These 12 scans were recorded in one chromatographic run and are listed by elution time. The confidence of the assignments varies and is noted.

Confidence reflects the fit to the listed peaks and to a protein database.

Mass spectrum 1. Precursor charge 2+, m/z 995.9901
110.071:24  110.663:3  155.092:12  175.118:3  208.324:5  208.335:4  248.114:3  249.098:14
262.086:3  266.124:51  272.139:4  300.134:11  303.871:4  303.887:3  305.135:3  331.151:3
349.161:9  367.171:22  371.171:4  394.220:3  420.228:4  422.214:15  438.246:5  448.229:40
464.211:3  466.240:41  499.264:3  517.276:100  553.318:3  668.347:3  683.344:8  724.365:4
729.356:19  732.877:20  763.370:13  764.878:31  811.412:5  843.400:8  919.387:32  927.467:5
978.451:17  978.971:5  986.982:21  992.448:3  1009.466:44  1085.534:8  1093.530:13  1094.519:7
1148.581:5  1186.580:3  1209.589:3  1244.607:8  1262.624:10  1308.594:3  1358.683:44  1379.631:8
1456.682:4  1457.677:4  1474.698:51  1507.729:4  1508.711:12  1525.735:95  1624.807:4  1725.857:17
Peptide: HQTVPQNTGGKNPDPW[+15.9949]AK
Reliability: moderate
Observed mass: 1989.966 Da
Fragment assignments: y_3 at 420.228; y_4 at 517.276; y_6 at 729.356; y_7 at 843.400; y_10 at 1085.534; y_11 at 1186.580; y_14 at 1525.735; y_14++ at 763.370; y_15 at 1624.807; y_16 at 1725.857; y_17++ at 927.467; b_2 at 266.124; b_3 at 367.171; b_4 at 466.240; b_11 at 1148.581; b_12 at 1262.624; b_14 at 1474.698; y_4-H2O at 499.264; y_14-H2O at 1507.729; y_14-NH3 at 1508.711; b_2-H2O at 248.114; b_2-NH3 at 249.098; b_3-H2O at 349.161; b_4-H2O at 448.229; b_12-H2O at 1244.607; b_14-H2O at 1456.682; b_14-NH3 at 1457.677; a_4 at 438.246; prec-H2O++ at 986.982; internal PW[+15.9949]-CO at 272.139; internal PW[+15.9949] at 300.134; internal PW[+15.9949]A at 371.171; immonium H at 110.071

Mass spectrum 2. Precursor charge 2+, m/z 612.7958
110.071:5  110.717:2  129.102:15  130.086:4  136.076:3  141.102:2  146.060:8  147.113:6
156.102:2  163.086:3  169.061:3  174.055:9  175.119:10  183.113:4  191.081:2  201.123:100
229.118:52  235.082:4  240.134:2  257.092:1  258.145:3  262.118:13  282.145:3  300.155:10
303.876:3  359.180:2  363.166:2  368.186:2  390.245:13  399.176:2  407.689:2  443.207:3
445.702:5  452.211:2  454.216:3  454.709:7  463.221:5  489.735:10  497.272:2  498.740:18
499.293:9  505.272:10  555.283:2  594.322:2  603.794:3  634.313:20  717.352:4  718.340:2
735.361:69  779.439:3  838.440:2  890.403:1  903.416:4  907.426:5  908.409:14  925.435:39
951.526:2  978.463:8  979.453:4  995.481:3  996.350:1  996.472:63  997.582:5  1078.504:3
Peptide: DIAW[+3.9949]TEDSKR
Reliability: strong
Formula: C51H81N15O20
Bonds covered: 8 of 9
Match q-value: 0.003
From protein: WD repeat-containing protein 1 (WDR1, O75083)
Organism: Homo sapiens
Observed mass: 1223.577 Da
Fragment assignments: y_1 at 175.119; y_3 at 390.245; y_4 at 505.272; y_5 at 634.313; y_6 at 735.361; y_6++ at 368.186; y_7 at 925.435; y_7++ at 463.221; y_8 at 996.472; y_8++ at 498.740; y_9++ at 555.283; b_2 at 229.118; b_3 at 300.155; y_6-H2O at 717.352; y_6-NH3 at 718.340; y_6-H2O++ at 359.180; y_7-H2O at 907.426; y_7-NH3 at 908.409; y_7-H2O++ at 454.216; y_7-NH3++ at 454.709; y_8-H2O at 978.463; y_8-NH3 at 979.453; y_8-H2O++ at 489.735; b_3-H2O at 282.145; a_2 at 201.123; prec-H2O++ at 603.794; internal AW[+3.9949] at 262.118; internal AW[+3.9949]T at 363.166

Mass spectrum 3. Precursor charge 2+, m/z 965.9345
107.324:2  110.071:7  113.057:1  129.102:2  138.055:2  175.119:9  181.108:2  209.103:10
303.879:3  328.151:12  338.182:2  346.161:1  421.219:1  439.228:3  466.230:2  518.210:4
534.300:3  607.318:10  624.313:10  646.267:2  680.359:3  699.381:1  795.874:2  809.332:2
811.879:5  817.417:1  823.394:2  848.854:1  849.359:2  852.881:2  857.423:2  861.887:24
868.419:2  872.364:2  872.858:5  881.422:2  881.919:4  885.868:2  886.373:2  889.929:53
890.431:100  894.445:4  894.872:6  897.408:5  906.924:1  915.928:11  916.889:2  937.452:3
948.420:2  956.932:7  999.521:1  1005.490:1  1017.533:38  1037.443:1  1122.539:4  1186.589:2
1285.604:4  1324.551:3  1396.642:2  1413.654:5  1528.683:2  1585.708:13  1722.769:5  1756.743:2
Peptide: HAHGDQYK[+100.0160]ATDFVADR
Reliability: strong
Formula: C83H119N25O29
Bonds covered: 11 of 15
From protein: Isocitrate dehydrogenase [NADP], mitochondrial (IDH2, P48735)
Organism: Homo sapiens
Observed mass: 1929.854 Da
Fragment assignments: y_1 at 175.119; y_5 at 607.318; y_7 at 823.394; y_9 at 1122.539; y_10 at 1285.604; y_11 at 1413.654; y_12 at 1528.683; y_13 at 1585.708; y_14 at 1722.769; y_14++ at 861.887; y_15++ at 897.408; b_2 at 209.103; b_3 at 346.161; b_5 at 518.210; b_6 at 646.267; b_7 at 809.332; b_8 at 1037.443; b_11 at 1324.551; b_15 at 1756.743; y_11-NH3 at 1396.642; y_14-H2O++ at 852.881; b_3-H2O at 328.151; a_2 at 181.108; prec-H2O++ at 956.932; immonium H at 110.071

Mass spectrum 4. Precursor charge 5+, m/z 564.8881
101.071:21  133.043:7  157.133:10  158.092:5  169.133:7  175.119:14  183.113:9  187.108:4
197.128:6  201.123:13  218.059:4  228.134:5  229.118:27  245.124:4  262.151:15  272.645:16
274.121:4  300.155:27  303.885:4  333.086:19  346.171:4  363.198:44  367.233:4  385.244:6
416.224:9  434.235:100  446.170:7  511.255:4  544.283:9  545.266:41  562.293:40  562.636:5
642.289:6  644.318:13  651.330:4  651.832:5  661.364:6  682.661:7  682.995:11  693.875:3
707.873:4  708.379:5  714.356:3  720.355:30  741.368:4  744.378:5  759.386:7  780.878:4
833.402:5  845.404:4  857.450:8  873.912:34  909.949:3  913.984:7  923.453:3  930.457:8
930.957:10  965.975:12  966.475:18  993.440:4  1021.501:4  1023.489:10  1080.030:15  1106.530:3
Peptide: LDAIGEHERPAAKEPVLC[+57.0215]GDVQATSR isolated at M+1
Reliability: very strong
Formula: C118H195N37O41S
Bonds covered: 14 of 25
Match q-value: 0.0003
From protein: Xin actin-binding repeat-containing protein 1 (XIRP1, Q702N8)
Organism: Homo sapiens
Observed mass: 2819.404 Da (M+1 peak)
Fragment assignments: y_1 at 175.119; y_2 at 262.151; y_3 at 363.198; y_4 at 434.235; y_5 at 562.293; y_6 at 661.364; y_8 at 833.402; y_9 at 993.440; y_10 at 1106.530; y_12++ at 651.832; y_15+++ at 544.283; b_2 at 229.118; b_3 at 300.155; b_9 at 1021.501; b_9++ at 511.255; b_14++ at 759.386; b_16++ at 857.450; b_17++ at 913.984; b_20++ at 1080.030; b_20+++ at 720.355; y_1-NH3 at 158.092; y_2-NH3 at 245.124; y_3-NH3 at 346.171; y_4-H2O at 416.224; y_5-NH3 at 545.266; y_5-H2O++ at 272.645; a_2 at 201.123; internal PV-CO at 169.133; internal PV at 197.128; internal C[+57.0215]G at 218.059; internal VQ at 228.134; internal LC[+57.0215] at 274.121; internal C[+57.0215]GD at 333.086; internal LC[+57.0215]GD at 446.170; internal PVLC[+57.0215]GD at 642.289; immonium Q at 101.071; immonium C(cam) at 133.043

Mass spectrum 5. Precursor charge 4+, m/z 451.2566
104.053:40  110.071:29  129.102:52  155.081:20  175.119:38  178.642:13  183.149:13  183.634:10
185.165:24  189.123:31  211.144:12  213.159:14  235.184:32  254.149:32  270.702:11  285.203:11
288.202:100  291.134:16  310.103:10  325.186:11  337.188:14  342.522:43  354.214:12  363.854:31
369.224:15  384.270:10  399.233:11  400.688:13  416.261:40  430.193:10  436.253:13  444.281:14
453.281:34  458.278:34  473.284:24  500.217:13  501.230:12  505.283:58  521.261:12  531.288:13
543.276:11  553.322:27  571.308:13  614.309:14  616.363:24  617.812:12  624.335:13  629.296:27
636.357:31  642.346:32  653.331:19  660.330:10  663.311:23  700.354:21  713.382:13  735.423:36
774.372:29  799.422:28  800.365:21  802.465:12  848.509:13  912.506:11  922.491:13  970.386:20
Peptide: RKVLAID[-18.0106]HLNEDQLR
Reliability: strong
Formula: C78H132N26O23
Bonds covered: 11 of 14
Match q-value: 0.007
From protein: Troponin T, cardiac muscle (TNNT2, P45379)
Organism: Homo sapiens
Observed mass: 1800.997 Da
Fragment assignments: y_1 at 175.119; y_2 at 288.202; y_3 at 416.261; y_4 at 531.288; y_5 at 660.330; y_6 at 774.372; y_10++ at 617.812; y_11++ at 653.331; b_2 at 285.203; b_3 at 384.270; b_8++ at 458.278; b_11++ at 636.357; y_3-NH3 at 399.233; b_3-H2O++ at 183.634; immonium H at 110.071

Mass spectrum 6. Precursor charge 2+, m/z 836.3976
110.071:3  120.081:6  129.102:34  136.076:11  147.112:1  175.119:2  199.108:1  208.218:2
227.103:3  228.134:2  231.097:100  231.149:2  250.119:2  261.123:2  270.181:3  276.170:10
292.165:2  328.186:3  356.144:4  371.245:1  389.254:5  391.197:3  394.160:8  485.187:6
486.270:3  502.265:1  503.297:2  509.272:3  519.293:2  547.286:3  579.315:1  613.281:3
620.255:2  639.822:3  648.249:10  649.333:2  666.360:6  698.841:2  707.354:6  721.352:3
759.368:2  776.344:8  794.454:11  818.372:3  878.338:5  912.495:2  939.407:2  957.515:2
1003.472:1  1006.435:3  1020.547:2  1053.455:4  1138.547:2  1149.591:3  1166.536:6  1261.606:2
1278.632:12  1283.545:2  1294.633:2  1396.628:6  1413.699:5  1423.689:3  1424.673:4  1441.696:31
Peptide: FKLNYKPEEEYPD
Reliability: very strong
Formula: C78H110N16O25
Bonds covered: 9 of 12
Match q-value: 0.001
From protein: Creatine kinase M-type (CKM, P06732)
Organism: Homo sapiens
Observed mass: 1670.781 Da
Fragment assignments: y_2 at 231.097; y_3 at 394.160; y_7 at 878.338; y_8 at 1006.435; y_10 at 1283.545; y_11 at 1396.628; b_2 at 276.170; b_3 at 389.254; b_4 at 503.297; b_5 at 666.360; b_6 at 794.454; b_8 at 1020.547; b_9 at 1149.591; b_10 at 1278.632; b_10++ at 639.822; b_11 at 1441.696; b_11++ at 721.352; b_3-H2O at 371.245; b_4-NH3 at 486.270; b_5-NH3 at 649.333; b_8-NH3++ at 502.265; b_10-NH3 at 1261.606; b_11-H2O at 1423.689; b_11-NH3 at 1424.673; a_11 at 1413.699; internal PE-CO at 199.108; internal PE at 227.103; internal LN at 228.134; internal YP at 261.123; internal YK at 292.165; internal PEE at 356.144; internal LNY at 391.197; internal PEEE at 485.187; internal KLNY at 519.293; internal PEEEY at 648.249; immonium F at 120.081; immonium Y at 136.076

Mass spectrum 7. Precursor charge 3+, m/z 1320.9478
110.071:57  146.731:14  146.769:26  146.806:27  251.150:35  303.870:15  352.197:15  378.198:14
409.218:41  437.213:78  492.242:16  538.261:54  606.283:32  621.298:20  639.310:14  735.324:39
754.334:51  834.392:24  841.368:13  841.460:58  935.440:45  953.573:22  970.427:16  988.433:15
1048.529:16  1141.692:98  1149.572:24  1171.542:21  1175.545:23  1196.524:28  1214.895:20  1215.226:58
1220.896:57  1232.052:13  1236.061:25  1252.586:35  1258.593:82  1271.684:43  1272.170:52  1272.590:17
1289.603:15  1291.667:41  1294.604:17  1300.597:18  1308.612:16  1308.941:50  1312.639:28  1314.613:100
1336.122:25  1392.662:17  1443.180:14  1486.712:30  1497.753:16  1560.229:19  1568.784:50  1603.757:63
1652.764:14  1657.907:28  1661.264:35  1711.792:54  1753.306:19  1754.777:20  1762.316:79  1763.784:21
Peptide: ADIHTTDSFSTLTVENC[+57.0215]NRNDAGKYTLTVENNSGSK isolated at M+1
Reliability: very strong
Formula: C163H259N49O64S
Bonds covered: 24 of 35
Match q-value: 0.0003
From protein: Titin (TTN, Q8WZ42)
Organism: Homo sapiens
Observed mass: 3959.822 Da (M+1 peak)
Fragment assignments: y_4 at 378.198; y_5 at 492.242; y_6 at 606.283; y_7 at 735.324; y_8 at 834.392; y_9 at 935.440; y_10 at 1048.529; y_11 at 1149.572; y_12 at 1312.639; y_14 at 1497.753; y_15 at 1568.784; y_21++ at 1171.542; y_22++ at 1236.061; y_24++ at 1336.122; y_25++ at 1392.662; y_26++ at 1443.180; y_27++ at 1486.712; y_28++ at 1560.229; y_29++ at 1603.757; y_30++ at 1661.264; y_31++ at 1711.792; y_32++ at 1762.316; y_33+++ at 1220.896; y_34+++ at 1258.593; b_4 at 437.213; b_5 at 538.261; b_6 at 639.310; b_7 at 754.334; b_8 at 841.368; b_9 at 988.433; b_12 at 1289.603; b_21++ at 1196.524; b_22++ at 1232.052; y_30-NH3++ at 1652.764; y_32-H2O++ at 1753.306; b_6-H2O at 621.298; b_9-H2O at 970.427; a_4 at 409.218; prec-H2O+++ at 1314.613; internal IH at 251.150; internal IHT at 352.197; immonium H at 110.071

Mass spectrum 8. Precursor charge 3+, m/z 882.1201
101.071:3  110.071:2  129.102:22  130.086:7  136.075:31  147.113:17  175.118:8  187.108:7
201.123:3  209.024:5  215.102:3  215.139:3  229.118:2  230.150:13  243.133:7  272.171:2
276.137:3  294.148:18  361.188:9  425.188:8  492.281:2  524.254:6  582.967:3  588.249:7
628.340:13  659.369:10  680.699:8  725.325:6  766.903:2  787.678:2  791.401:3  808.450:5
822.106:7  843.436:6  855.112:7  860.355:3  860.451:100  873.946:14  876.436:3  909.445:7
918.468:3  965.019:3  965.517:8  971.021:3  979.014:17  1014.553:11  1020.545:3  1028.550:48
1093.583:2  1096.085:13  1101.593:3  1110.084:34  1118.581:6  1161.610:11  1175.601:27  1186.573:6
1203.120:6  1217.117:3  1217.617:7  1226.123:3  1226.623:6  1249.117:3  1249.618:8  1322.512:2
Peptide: DVYPEPPRRTPVQPNPIVYMM[+15.9949]K isolated at M+1
Reliability: strong
Formula: C119H187N31O33S2
Bonds covered: 9 of 21
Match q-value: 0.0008
From protein: NADH dehydrogenase [ubiquinone] 1 beta subcomplex subunit 10 (NDUFB10, O96000)
Organism: Homo sapiens
Observed mass: 2643.338 Da (M+1 peak)
Fragment assignments: y_1 at 147.113; y_2 at 294.148; y_3 at 425.188; y_4 at 588.249; y_17++ at 1020.545; y_21+++ at 843.436; b_2 at 215.102; b_15++ at 873.946; b_17++ at 979.014; b_18++ at 1028.550; b_19++ at 1110.084; b_20++ at 1175.601; b_21++ at 1249.117; y_1-H2O at 129.102; y_1-NH3 at 130.086; y_2-CH4SO at 230.150; y_2-H2O at 276.137; y_3-CH4SO at 361.188; y_4-CH4SO at 524.254; a_2 at 187.108; prec-CH4SO+++ at 860.451; immonium Q at 101.071; immonium Y at 136.075; b_21++ M+1 at 1249.618

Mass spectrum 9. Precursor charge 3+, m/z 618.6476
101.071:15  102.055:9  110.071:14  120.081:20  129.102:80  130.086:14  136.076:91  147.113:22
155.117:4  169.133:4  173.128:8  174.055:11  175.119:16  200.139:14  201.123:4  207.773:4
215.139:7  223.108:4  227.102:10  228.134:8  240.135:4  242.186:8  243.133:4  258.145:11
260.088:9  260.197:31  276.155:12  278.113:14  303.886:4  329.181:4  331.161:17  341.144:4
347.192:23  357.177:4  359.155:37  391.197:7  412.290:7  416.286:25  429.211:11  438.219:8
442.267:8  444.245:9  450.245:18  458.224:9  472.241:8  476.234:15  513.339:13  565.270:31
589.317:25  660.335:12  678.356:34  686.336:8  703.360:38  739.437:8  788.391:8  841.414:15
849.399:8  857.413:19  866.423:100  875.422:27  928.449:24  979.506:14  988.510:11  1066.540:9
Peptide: AKELW[+31.9898]QSIYNLEAEK
Reliability: strong
Formula: C83H128N20O28
Bonds covered: 13 of 14
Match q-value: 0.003
From protein: Troponin T, cardiac muscle (TNNT2, P45379)
Organism: Homo sapiens
Observed mass: 1852.921 Da
Fragment assignments: y_1 at 147.113; y_2 at 276.155; y_3 at 347.192; y_4 at 476.234; y_5 at 589.317; y_6 at 703.360; y_7 at 866.423; y_8 at 979.506; y_9 at 1066.540; b_2 at 200.139; b_3 at 329.181; b_4 at 442.267; b_5 at 660.335; b_6 at 788.391; b_7 at 875.422; b_7++ at 438.219; b_8 at 988.510; y_1-H2O at 129.102; y_1-NH3 at 130.086; y_2-H2O at 258.145; y_4-H2O at 458.224; y_6-NH3 at 686.336; y_7-NH3 at 849.399; b_7-H2O at 857.413; b_7-H2O++ at 429.211; internal SI-CO at 173.128; internal SI at 201.123; internal EL-CO at 215.139; internal NL at 228.134; internal EL at 243.133; internal YN at 278.113; internal NLE at 357.177; internal IYN at 391.197; immonium Q at 101.071; immonium E at 102.055; immonium Y at 136.076

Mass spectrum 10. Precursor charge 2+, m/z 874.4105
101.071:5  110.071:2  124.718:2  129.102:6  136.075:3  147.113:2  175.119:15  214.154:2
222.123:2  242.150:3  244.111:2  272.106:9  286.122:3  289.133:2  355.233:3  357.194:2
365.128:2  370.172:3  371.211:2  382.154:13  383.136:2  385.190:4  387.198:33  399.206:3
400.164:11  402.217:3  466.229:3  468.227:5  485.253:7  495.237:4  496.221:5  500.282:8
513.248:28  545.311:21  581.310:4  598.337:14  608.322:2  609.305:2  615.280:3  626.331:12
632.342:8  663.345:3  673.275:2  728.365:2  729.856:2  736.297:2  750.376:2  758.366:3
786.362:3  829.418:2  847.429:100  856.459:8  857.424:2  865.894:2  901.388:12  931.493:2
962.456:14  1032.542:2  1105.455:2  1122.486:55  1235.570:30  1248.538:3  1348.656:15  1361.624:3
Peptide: C[+39.9949]KQLIC[+57.0215]DPSYIPDR
Reliability: moderate
Observed mass: 1746.806 Da
Fragment assignments: y_1 at 175.119; y_3 at 387.198; y_4 at 500.282; y_5 at 663.345; y_6 at 750.376; y_7 at 847.429; y_8 at 962.456; y_9 at 1122.486; y_10 at 1235.570; y_11 at 1348.656; b_2 at 272.106; b_3 at 400.164; b_4 at 513.248; b_5 at 626.331; b_6 at 786.362; b_7 at 901.388; b_10 at 1248.538; b_11 at 1361.624; y_3-NH3 at 370.172; y_7-H2O at 829.418; y_9-NH3 at 1105.455; y_12-H2O++ at 729.856; b_3-H2O at 382.154; b_3-NH3 at 383.136; b_4-H2O at 495.237; b_4-NH3 at 496.221; b_5-H2O at 608.322; b_5-NH3 at 609.305; a_2 at 244.111; a_4 at 485.253; a_5 at 598.337; a_6 at 758.366; prec-NH3++ at 865.894; internal QL-CO at 214.154; internal QL at 242.150; internal QLI at 355.233; immonium Q at 101.071; immonium Y at 136.075

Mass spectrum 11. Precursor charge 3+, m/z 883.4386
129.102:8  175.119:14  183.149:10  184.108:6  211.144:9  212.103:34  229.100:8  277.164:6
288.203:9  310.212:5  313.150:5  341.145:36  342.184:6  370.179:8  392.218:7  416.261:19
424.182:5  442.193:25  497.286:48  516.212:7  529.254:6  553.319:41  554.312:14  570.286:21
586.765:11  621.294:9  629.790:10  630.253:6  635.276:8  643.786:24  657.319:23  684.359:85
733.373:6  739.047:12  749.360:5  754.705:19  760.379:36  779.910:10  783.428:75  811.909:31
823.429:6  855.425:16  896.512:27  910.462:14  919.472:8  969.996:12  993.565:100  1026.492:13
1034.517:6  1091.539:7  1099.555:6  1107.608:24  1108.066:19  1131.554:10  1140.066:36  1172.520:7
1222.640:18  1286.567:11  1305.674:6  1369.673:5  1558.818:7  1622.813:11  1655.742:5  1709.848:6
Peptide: C[+39.9949]IIPNETKSPGVM[+15.9949]DNPLVMHQLR
Reliability: moderate
Close rivals: C[+39.9949]IIPNETKSP[+15.9949]GVMDNPLVMHQLR - very weak
Positional isomers that this scan does not fully resolve.
Observed mass: 2647.294 Da
Fragment assignments (best match): y_1 at 175.119; y_2 at 288.203; y_3 at 416.261; y_4 at 553.319; y_4++ at 277.164; y_5 at 684.359; y_6 at 783.428; y_6++ at 392.218; y_7 at 896.512; y_8 at 993.565; y_8++ at 497.286; y_9 at 1107.608; y_9++ at 554.312; y_10 at 1222.640; y_11 at 1369.673; y_14 at 1622.813; y_14++ at 811.909; y_15 at 1709.848; y_15++ at 855.425; y_16++ at 919.472; y_17++ at 969.996; y_18++ at 1034.517; y_19++ at 1091.539; y_20++ at 1140.066; y_20+++ at 760.379; b_3 at 370.179; b_9 at 1026.492; b_15 at 1655.742; y_11-CH4SO at 1305.674; y_14-CH4SO at 1558.818; y_14-CH4SO++ at 779.910; y_15-CH4SO++ at 823.429; y_16-H2O++ at 910.462; y_20-CH4SO++ at 1108.066; y_20-NH3++ at 1131.554; a_2 at 229.100; a_3 at 342.184; internal IP-CO at 183.149; internal PN-CO at 184.108; internal IP at 211.144; internal PN at 212.103; internal PLV at 310.212; internal PNE at 341.145; internal PNET at 442.193; internal PGVM[+15.9949]D at 516.212; internal PNETK at 570.286; internal PGVM[+15.9949]DN at 630.253; internal PNETKS at 657.319

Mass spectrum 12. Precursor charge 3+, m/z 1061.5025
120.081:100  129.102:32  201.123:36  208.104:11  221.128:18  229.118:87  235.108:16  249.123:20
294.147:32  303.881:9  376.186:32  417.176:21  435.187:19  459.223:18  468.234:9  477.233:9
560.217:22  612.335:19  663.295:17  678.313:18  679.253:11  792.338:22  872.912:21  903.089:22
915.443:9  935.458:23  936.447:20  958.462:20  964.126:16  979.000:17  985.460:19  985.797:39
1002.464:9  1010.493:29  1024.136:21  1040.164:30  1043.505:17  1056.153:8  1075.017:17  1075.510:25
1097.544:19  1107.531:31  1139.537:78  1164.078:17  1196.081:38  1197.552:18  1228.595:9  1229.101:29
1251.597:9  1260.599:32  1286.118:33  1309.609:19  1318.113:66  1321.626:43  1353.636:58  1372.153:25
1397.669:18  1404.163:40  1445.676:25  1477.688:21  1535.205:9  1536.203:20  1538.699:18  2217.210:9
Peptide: IDFTADQ[+0.9840]IEEFKEAFSLFDRTPTGEM[+15.9949]K
Reliability: very strong
Formula: C142H212N32O49S
Bonds covered: 16 of 26
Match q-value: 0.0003
From protein: Myosin light chain 4 (MYL4, P12829)
Organism: Homo sapiens
Observed mass: 3181.486 Da
Fragment assignments: y_2 at 294.147; y_6 at 678.313; y_8 at 935.458; y_8++ at 468.234; y_10 at 1197.552; y_12 at 1397.669; y_15++ at 872.912; y_17++ at 1010.493; y_18++ at 1075.017; y_19++ at 1139.537; y_20++ at 1196.081; y_21++ at 1260.599; y_22++ at 1318.113; y_23++ at 1353.636; y_24++ at 1404.163; y_25++ at 1477.688; y_25+++ at 985.460; y_26++ at 1535.205; b_2 at 229.118; b_3 at 376.186; b_4 at 477.233; b_6 at 663.295; b_7 at 792.338; y_1-H2O at 129.102; y_19-CH4SO++ at 1107.531; y_20-CH4SO++ at 1164.078; y_21-CH4SO++ at 1228.595; y_21-H2O++ at 1251.597; y_22-CH4SO++ at 1286.118; y_22-NH3++ at 1309.609; y_23-CH4SO++ at 1321.626; y_24-CH4SO++ at 1372.153; b_4-H2O at 459.223; a_2 at 201.123; prec-CH4SO+++ at 1040.164; internal FT-CO at 221.128; internal FS at 235.108; internal FT at 249.123; internal DFTA at 435.187; immonium F at 120.081; y_25+++ M+1 at 985.797; y_18++ M+1 at 1075.510

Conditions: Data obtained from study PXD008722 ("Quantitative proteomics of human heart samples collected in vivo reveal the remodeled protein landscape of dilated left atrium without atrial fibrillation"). The sample derives from Homo sapiens. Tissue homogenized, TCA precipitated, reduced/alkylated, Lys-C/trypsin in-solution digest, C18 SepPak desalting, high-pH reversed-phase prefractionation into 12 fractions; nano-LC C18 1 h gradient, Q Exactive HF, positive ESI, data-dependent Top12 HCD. Recorded for this sample: material: right atrium biopsy; clinical group: mitral valve regurgitation; fraction: 1. Protein digestion was performed with trypsin. Peptide fragmentation: HCD.